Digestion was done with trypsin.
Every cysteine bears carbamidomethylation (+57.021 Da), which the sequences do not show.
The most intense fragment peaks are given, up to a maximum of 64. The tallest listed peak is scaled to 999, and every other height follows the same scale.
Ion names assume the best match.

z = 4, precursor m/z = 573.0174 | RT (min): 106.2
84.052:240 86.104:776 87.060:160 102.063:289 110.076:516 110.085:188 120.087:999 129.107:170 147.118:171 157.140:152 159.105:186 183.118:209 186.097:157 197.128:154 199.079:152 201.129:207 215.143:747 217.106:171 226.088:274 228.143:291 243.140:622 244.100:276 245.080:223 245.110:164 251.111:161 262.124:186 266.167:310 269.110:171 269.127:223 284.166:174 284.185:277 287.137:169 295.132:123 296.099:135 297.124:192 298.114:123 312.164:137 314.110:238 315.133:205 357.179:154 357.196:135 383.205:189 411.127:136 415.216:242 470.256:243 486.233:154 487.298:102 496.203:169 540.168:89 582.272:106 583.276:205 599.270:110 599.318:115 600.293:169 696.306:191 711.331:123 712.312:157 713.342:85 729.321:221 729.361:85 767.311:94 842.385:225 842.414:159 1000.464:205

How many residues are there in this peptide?
Residues: 20.

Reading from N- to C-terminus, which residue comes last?
Lysine, written K.

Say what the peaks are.
| m/z | ion |
|---|---|
| 147.118 | y1 |
| 284.166 | y2 |
| 415.216 | y3 |
| 486.233 | y4 |
| 600.293 | y5 |
| 729.321 | y6 |
| 842.414 | y7 |
| 1000.464 | y9 |
| 243.140 | b2 |
| 470.256 | b4 |
| 599.318 | b5 |
| 583.276 | y5-NH3 |
| 711.331 | y6-H2O |
| 712.312 | y6-NH3 |
| 582.272 | b5-NH3 |
| 215.143 | a2 |
| 315.133 | NEA internal |
| 357.179 | ELN internal |

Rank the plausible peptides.
LELNEANFNDESALENAMHK, probability 98%

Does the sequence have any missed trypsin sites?
No missed cleavages.